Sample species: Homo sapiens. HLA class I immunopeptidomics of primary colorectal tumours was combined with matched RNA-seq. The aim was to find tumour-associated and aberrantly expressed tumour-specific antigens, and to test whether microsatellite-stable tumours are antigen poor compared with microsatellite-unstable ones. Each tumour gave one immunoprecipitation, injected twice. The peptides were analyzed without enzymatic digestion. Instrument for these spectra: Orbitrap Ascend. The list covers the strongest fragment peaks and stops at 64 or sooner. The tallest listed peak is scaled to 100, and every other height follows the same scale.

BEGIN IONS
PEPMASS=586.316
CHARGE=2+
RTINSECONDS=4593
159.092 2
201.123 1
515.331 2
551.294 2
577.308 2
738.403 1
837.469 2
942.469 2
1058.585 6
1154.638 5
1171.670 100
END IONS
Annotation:
515.331,y4
577.308,precursor-H2O++
159.092,immonium W
Top hit: QQDWVVQRI - low